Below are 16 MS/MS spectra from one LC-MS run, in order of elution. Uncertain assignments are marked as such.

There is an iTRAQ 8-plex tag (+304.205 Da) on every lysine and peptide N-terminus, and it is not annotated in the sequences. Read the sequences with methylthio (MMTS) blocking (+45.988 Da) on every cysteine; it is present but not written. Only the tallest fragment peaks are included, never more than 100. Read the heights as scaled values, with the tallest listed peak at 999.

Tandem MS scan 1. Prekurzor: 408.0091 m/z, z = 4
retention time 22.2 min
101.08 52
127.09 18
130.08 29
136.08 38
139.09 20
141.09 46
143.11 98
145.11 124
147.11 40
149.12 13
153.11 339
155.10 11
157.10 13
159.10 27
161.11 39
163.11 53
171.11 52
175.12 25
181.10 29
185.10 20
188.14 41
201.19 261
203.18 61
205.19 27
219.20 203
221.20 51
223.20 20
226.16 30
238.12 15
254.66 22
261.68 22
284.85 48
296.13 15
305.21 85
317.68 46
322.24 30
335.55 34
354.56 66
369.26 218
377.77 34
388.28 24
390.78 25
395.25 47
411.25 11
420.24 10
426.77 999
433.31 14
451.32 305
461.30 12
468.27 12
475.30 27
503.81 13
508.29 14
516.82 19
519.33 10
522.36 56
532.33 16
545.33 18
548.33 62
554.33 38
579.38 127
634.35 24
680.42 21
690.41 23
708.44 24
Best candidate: KDPTGAK (firm, 99%)
Explained intensity: 45%
Interpreted peaks:
451.32,y1
226.16,y1 2+
522.36,y2
261.68,y2 2+
579.38,y3
680.42,y4
369.26,b1 2+
426.77,b2 2+
475.30,b3 2+
554.33,b5 2+
433.31,y1-H2O
516.82,b4-H2O 2+
545.33,b5-H2O 2+
305.21,intact tag

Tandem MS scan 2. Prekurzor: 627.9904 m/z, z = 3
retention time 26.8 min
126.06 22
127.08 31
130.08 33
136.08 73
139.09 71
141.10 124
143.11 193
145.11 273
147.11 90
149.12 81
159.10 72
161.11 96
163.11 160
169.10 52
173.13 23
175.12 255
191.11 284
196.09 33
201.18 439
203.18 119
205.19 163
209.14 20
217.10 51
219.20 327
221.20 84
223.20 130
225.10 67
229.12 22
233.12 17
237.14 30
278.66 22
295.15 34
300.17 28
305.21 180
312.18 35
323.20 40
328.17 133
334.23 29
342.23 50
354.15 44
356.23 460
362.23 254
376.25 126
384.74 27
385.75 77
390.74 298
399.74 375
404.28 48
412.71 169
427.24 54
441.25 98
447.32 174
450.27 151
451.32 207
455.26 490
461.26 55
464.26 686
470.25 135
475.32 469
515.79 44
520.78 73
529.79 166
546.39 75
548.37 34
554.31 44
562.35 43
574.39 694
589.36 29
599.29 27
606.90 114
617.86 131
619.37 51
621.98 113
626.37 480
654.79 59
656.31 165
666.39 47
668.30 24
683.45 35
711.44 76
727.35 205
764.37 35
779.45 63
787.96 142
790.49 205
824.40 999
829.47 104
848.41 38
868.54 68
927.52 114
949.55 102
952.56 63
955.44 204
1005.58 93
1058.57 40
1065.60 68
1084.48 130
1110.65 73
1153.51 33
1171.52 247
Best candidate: GIVHSEMPAGEGTHR (firm, 99%)
Explained intensity: 52%
Interpreted peaks:
175.12,y1
312.18,y2
470.25,y4
599.29,y5
656.31,y6
727.35,y7
824.40,y8
412.71,y8 2+
955.44,y9
1084.48,y10
1171.52,y11
654.79,y12 2+
362.23,b1
475.32,b2
574.39,b3
711.44,b4
356.23,b4 2+
399.74,b5 2+
927.52,b6
464.26,b6 2+
1058.57,b7
529.79,b7 2+
295.15,y2-NH3
1153.51,y11-H2O
390.74,b5-H2O 2+
455.26,b6-H2O 2+
520.78,b7-H2O 2+
546.39,a3
683.45,a4
621.98,precursor-H2O 3+
305.21,intact tag

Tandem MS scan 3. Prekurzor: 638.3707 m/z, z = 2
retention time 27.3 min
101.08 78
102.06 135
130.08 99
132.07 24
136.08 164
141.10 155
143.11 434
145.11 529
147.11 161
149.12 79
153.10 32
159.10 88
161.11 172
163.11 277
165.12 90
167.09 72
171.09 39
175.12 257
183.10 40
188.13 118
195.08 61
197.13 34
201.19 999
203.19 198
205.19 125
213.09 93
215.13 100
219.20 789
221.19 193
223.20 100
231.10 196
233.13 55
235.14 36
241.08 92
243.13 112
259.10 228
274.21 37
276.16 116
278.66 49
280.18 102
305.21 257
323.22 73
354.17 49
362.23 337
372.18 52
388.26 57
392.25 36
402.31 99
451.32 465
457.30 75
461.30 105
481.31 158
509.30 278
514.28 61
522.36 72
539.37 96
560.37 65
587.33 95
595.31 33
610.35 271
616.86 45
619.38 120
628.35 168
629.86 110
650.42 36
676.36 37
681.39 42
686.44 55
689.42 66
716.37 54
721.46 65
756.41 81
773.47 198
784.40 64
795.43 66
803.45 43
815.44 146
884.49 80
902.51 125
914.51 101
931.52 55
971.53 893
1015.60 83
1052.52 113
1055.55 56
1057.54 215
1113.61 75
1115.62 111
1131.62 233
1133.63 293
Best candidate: GVVENQVAR (good, 90%)
Explained intensity: 13%
Interpreted peaks:
175.12,y1
587.33,y5
716.37,y6
815.44,y7
914.51,y8
362.23,b1
461.30,b2
560.37,b3
689.42,b4
803.45,b5
931.52,b6
629.86,precursor-NH3 2+
305.21,intact tag

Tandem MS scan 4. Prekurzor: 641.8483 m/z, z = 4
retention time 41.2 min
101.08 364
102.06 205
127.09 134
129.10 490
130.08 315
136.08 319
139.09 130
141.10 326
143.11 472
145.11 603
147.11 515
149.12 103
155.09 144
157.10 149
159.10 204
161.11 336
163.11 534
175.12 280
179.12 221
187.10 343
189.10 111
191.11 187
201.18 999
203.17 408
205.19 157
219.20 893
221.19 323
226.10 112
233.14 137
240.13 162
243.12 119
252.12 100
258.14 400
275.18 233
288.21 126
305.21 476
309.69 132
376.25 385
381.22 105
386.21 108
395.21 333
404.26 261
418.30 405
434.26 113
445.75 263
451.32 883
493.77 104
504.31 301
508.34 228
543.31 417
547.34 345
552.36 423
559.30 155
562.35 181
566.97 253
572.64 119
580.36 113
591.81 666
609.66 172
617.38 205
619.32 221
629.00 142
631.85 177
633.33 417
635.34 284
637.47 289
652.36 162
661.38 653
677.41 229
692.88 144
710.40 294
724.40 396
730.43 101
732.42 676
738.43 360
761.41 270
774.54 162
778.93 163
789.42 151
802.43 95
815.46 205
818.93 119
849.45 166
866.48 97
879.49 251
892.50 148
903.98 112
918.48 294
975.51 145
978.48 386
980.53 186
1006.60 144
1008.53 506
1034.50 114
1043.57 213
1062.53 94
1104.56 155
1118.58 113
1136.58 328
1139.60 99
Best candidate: LENPGLDHGPIHNQGETK (firm, 99%)
Explained intensity: 24%
Interpreted peaks:
451.32,y1
552.36,y2
738.43,y4
866.48,y5
980.53,y6
559.30,y7 2+
692.88,y10 2+
761.41,y11 2+
818.93,y12 2+
903.98,y14 2+
635.34,y15 3+
418.30,b1
547.34,b2
661.38,b3
815.46,b5
1043.57,b7
619.32,b9 2+
724.40,b11 2+
566.97,b13 3+
609.66,b14 3+
849.45,y5-NH3
305.21,intact tag

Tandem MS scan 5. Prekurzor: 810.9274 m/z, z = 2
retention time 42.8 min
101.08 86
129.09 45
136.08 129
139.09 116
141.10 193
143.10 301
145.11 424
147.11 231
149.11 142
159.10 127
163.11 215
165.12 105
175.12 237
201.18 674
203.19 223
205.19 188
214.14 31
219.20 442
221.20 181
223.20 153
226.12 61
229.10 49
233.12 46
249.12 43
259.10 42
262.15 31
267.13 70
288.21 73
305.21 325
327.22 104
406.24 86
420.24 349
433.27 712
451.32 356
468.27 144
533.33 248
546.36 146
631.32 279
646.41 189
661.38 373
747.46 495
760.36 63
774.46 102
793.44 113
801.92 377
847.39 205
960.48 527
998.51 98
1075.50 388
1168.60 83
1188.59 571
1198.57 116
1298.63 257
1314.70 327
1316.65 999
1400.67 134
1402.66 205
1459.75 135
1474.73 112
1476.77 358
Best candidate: QIDLSESGPQSR (firm, 99%)
Explained intensity: 32%
Interpreted peaks:
175.12,y1
262.15,y2
631.32,y6
760.36,y7
847.39,y8
960.48,y9
1075.50,y10
1188.59,y11
433.27,b1
546.36,b2
661.38,b3
774.46,b4
801.92,precursor-H2O 2+
305.21,intact tag

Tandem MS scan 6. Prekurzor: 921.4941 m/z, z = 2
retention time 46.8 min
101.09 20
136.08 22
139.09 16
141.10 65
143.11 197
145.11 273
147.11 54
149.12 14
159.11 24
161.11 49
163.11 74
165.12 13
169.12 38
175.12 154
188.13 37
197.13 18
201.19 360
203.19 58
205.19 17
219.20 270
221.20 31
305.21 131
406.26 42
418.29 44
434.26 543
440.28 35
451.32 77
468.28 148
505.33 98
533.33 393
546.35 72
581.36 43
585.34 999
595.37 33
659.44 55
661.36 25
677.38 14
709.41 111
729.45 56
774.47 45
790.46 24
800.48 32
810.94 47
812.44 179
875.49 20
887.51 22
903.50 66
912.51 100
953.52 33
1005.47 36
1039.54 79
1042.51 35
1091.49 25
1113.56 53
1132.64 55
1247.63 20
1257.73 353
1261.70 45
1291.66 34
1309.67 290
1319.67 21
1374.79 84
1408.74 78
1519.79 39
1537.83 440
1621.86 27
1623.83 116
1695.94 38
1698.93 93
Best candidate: EVPVASMDNSGK (firm, 99%)
Explained intensity: 28%
Interpreted peaks:
451.32,y1
595.37,y3
709.41,y4
1042.51,y7
1113.56,y8
1309.67,y10
1408.74,y11
434.26,b1
533.33,b2
729.45,b4
800.48,b5
887.51,b6
1247.63,b9
1291.66,y10-H2O
406.26,a1
505.33,a2
305.21,intact tag

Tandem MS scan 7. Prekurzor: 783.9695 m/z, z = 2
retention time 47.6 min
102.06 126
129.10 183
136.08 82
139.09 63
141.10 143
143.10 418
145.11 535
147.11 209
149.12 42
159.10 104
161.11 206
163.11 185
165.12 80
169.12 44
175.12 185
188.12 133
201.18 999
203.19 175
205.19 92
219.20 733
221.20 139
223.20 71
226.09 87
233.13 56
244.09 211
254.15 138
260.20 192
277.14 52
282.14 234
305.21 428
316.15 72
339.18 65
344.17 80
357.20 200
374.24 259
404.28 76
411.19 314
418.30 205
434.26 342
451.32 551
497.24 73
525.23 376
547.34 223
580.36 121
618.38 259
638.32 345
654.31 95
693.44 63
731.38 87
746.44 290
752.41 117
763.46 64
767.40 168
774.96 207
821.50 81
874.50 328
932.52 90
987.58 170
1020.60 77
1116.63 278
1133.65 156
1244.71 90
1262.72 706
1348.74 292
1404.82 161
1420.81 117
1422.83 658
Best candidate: ELAQQIEK (firm, 99%)
Explained intensity: 21%
Interpreted peaks:
451.32,y1
580.36,y2
693.44,y3
821.50,y4
1020.60,y6
434.26,b1
547.34,b2
618.38,b3
746.44,b4
874.50,b5
987.58,b6
1116.63,b7
774.96,precursor-H2O 2+

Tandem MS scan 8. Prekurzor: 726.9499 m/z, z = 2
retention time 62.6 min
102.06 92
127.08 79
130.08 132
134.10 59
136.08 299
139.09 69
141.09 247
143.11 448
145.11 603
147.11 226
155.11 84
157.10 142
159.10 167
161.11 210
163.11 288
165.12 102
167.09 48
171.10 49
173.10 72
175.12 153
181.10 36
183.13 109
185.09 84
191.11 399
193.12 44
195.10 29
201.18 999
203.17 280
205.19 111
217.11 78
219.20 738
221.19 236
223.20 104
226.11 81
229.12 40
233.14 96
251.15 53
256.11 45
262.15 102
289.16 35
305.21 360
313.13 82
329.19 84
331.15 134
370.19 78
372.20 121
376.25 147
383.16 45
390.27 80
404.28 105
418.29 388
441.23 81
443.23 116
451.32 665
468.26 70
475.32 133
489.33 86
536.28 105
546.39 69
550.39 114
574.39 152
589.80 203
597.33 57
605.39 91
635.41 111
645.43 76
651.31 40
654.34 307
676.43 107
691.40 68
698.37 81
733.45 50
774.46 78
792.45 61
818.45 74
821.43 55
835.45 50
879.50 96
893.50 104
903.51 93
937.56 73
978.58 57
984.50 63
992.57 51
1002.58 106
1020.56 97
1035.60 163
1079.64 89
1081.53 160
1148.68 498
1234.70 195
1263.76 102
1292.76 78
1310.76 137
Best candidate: LGVAEEVK (firm, 99%)
Explained intensity: 19%
Interpreted peaks:
451.32,y1
550.39,y2
879.50,y5
978.58,y6
1035.60,y7
418.29,b1
475.32,b2
574.39,b3
645.43,b4
774.46,b5
903.51,b6
1002.58,b7
546.39,a3
102.06,immonium E
305.21,intact tag

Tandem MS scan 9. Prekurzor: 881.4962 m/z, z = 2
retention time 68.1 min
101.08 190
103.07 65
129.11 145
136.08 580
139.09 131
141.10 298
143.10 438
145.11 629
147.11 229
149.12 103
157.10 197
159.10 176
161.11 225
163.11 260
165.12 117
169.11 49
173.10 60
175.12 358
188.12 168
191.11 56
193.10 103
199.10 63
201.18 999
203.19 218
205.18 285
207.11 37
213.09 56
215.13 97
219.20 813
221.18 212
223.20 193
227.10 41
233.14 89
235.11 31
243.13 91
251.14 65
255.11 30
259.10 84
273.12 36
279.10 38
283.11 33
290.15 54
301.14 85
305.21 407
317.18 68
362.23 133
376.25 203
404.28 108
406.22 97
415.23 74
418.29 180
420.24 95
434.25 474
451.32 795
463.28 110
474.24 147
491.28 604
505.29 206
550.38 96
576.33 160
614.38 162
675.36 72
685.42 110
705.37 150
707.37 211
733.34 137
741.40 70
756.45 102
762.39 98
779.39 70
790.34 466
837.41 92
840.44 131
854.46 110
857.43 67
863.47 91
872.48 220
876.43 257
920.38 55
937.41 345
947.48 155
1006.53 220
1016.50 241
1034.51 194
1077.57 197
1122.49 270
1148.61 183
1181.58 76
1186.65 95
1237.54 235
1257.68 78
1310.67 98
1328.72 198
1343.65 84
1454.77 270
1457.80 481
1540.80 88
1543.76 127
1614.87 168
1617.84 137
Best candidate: EAAESTLAAYK (firm, 99%)
Explained intensity: 20%
Interpreted peaks:
451.32,y1
614.38,y2
685.42,y3
756.45,y4
1186.65,y8
1328.72,y10
434.25,b1
505.29,b2
576.33,b3
705.37,b4
1006.53,b7
1077.57,b8
1148.61,b9
872.48,precursor-H2O 2+
305.21,intact tag

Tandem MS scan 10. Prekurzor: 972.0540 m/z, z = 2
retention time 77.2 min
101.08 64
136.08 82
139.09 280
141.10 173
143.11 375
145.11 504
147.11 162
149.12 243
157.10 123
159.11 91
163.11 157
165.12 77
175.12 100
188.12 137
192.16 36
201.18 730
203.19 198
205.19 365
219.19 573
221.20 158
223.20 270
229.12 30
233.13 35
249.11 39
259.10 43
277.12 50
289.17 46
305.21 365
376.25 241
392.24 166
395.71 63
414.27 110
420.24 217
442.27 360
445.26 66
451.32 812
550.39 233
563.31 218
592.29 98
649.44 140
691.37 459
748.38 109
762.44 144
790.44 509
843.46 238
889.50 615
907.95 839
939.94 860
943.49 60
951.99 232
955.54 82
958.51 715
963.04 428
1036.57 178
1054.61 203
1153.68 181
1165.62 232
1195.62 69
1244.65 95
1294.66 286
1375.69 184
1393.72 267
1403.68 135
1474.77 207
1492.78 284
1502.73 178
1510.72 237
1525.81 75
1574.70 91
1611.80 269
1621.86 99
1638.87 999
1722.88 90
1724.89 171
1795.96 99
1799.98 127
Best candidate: SGNQVVFEEVVK (firm, 99%)
Explained intensity: 31%
Interpreted peaks:
451.32,y1
550.39,y2
1054.61,y6
1153.68,y7
392.24,b1
563.31,b3
691.37,b4
790.44,b5
889.50,b6
1036.57,b7
1165.62,b8
1294.66,b9
1393.72,b10
1492.78,b11
762.44,a5
963.04,precursor-H2O 2+
305.21,intact tag

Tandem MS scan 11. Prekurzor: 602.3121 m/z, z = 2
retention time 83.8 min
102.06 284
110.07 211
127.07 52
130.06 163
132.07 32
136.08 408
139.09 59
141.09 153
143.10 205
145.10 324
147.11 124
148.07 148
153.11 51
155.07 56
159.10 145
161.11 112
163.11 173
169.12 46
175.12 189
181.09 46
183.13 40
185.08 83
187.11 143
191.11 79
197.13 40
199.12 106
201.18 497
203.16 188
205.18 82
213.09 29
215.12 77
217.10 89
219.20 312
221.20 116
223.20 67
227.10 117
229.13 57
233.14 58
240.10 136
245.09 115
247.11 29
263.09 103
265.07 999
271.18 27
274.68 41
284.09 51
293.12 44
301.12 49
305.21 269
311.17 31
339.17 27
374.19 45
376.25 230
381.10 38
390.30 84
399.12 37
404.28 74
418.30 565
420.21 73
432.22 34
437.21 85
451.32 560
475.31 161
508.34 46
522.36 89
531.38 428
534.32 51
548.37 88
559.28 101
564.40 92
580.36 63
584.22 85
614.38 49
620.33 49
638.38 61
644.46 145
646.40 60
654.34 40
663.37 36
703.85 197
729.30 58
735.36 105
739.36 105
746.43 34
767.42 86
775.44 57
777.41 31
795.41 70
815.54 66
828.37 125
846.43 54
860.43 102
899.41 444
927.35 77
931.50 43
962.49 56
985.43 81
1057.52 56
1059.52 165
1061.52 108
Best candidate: AVYECLR (good, 90%)
Explained intensity: 13%
Interpreted peaks:
175.12,y1
729.30,y5
828.37,y6
376.25,b1
475.31,b2
638.38,b3
767.42,b4
271.18,y2-NH3
136.08,immonium Y
305.21,intact tag

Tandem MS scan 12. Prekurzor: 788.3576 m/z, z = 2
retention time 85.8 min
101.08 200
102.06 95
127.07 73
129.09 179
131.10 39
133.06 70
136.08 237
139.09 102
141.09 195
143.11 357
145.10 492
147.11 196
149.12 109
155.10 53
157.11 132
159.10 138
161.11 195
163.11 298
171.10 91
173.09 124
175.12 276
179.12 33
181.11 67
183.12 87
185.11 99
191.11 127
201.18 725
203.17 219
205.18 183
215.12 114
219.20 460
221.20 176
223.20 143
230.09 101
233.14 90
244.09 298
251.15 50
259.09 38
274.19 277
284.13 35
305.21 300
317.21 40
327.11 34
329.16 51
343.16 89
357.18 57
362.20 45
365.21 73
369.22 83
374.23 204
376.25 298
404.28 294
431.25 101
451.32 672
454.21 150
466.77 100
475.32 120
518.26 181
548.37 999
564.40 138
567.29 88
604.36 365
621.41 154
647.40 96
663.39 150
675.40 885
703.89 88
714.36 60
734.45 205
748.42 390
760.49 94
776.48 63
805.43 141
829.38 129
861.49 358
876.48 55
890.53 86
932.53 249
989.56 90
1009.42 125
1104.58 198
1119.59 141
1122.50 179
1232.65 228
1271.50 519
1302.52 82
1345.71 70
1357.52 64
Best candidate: CLFDNDDEVR (good, 90%)
Explained intensity: 11%
Interpreted peaks:
175.12,y1
274.19,y2
518.26,y4
1009.42,y8
1122.50,y9
454.21,b1
567.29,b2
714.36,b3
829.38,b4
1302.52,b8
305.21,intact tag

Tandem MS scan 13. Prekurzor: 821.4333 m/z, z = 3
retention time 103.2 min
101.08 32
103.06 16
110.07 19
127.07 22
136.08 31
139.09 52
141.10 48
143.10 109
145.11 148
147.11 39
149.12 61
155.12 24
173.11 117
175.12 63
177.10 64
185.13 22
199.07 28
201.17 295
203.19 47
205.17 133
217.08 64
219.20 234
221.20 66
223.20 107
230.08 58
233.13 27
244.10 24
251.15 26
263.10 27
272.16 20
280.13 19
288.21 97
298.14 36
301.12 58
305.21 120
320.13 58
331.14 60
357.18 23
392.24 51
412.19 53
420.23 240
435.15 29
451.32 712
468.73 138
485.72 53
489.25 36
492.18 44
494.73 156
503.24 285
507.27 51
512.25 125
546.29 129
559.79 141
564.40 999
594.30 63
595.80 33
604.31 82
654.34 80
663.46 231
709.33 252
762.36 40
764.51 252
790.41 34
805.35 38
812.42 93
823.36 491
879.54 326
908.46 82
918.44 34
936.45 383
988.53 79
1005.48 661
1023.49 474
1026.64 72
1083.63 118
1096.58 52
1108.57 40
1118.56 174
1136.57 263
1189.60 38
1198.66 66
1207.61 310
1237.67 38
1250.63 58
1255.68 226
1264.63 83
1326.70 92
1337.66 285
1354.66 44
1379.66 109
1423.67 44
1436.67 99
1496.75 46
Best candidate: DSSDNLSLAGDGFDTVIK (firm, 99%)
Explained intensity: 59%
Interpreted peaks:
451.32,y1
564.40,y2
663.46,y3
764.51,y4
879.54,y5
1083.63,y7
1198.66,y8
1255.68,y9
1326.70,y10
507.27,b2
594.30,b3
709.33,b4
823.36,b5
936.45,b6
1023.49,b7
1136.57,b8
1207.61,b9
1264.63,b10
1379.66,b11
1436.67,b12
1237.67,y9-H2O
805.35,b5-H2O
918.44,b6-H2O
1005.48,b7-H2O
1118.56,b8-H2O
1189.60,b9-H2O
392.24,a1
908.46,a6
230.08,int DN
435.15,int DGFD
305.21,intact tag

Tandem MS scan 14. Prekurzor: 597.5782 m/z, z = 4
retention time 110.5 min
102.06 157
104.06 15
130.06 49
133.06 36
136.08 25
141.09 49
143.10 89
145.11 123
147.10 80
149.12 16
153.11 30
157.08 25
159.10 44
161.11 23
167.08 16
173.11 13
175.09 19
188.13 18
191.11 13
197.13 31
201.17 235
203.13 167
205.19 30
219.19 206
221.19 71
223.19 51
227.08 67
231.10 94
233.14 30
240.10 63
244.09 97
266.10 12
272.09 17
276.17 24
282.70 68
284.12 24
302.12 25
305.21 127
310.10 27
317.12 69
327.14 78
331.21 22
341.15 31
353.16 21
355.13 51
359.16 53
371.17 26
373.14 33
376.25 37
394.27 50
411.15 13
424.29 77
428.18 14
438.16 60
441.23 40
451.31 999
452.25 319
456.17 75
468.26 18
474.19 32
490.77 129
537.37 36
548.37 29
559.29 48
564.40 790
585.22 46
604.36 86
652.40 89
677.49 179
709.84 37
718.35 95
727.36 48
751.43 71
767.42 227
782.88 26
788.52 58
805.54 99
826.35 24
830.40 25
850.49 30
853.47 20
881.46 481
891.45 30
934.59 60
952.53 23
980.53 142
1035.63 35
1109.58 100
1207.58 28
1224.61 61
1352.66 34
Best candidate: FISDNVEDQTEQLLK (tentative, 50%); alternatively FLSDNVEDQTEQLLK (tentative, 50%)
Leucine and isoleucine cannot be told apart here.
Interpreted peaks (top candidate):
564.40,y2
282.70,y2 2+
677.49,y3
805.54,y4
934.59,y5
1035.63,y6
652.40,b3
767.42,b4
881.46,b5
980.53,b6
1109.58,b7
1224.61,b8
1352.66,b9
788.52,y4-NH3
1207.58,b8-NH3
424.29,a1
537.37,a2
853.47,a5
952.53,a6
231.10,int TE
341.15,int QTE-H2O
359.16,int QTE
305.21,intact tag

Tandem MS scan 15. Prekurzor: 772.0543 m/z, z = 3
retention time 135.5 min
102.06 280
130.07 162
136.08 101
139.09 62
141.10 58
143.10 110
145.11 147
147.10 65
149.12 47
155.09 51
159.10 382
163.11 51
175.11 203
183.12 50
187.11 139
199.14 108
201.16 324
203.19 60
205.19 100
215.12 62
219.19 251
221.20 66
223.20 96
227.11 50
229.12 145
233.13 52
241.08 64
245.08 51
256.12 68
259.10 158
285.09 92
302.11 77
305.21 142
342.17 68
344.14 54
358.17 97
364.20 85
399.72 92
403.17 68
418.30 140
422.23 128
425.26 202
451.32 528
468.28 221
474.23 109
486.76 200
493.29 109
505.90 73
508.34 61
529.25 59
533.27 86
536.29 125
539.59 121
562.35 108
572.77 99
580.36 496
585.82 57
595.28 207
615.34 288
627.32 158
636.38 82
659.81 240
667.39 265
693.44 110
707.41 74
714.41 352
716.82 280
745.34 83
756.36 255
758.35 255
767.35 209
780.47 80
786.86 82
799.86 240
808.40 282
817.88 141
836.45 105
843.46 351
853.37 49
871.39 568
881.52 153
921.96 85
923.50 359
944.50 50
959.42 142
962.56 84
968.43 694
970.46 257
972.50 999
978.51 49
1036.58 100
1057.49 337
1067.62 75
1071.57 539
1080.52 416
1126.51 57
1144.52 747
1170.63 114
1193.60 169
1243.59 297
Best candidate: YFVEEVVSSVDESDLHR (firm, 99%)
Explained intensity: 35%
Interpreted peaks:
425.26,y3
627.32,y5
756.36,y6
871.39,y7
970.46,y8
1057.49,y9
529.25,y9 2+
1144.52,y10
572.77,y10 2+
1243.59,y11
468.28,b1
615.34,b2
714.41,b3
843.46,b4
972.50,b5
1071.57,b6
1170.63,b7
853.37,y7-H2O
1126.51,y10-H2O
136.08,immonium Y
305.21,intact tag

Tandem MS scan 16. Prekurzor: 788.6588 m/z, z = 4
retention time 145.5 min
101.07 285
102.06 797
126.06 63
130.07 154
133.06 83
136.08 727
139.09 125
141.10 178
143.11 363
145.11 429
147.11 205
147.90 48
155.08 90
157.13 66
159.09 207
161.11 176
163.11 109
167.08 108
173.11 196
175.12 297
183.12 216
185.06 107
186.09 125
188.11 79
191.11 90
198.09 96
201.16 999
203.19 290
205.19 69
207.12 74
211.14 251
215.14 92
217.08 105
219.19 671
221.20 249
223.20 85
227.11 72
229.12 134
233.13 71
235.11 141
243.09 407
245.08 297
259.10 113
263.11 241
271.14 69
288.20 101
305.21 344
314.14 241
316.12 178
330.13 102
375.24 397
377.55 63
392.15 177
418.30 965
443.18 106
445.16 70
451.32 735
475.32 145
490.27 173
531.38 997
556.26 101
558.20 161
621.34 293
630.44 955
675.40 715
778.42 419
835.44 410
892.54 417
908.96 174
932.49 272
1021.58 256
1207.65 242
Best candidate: ILVFDEADQM[Oxidation]LAEDGFKDDSLR (firm, 99%)
Explained intensity: 33%
Interpreted peaks:
175.12,y1
288.20,y2
375.24,y3
490.27,y4
621.34,y8 2+
835.44,y12 2+
908.96,y13 2+
418.30,b1
531.38,b2
630.44,b3
892.54,b5
1021.58,b6
1207.65,b8
316.12,int DEA
392.15,int FDE
305.21,intact tag

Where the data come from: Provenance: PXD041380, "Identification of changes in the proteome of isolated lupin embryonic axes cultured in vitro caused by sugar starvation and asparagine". Organisms in this study: Lupinus albus and Lupinus mutabilis. The study asks how sugar starvation and asparagine feeding change the proteome of lupin embryonic axes, with a focus on lipid breakdown, peroxisomes and autophagy. Embryonic axes of white lupin and Andean lupin were isolated from imbibed seeds and cultured for 96 h in the dark on Heller medium with or without 60 mM sucrose, each with or without 35 mM asparagine. Proteins were compared by multiplexed iTRAQ labelling in three independent experiments. Axes ground in liquid nitrogen, Tris buffer extraction, TCA/acetone precipitation, FASP digestion, iTRAQ 8plex labelling, pooled, high-pH reversed-phase fractionation (25 fractions), LC-MS/MS on Q Exactive. Protease for the digest: trypsin. Spectra from Q Exactive.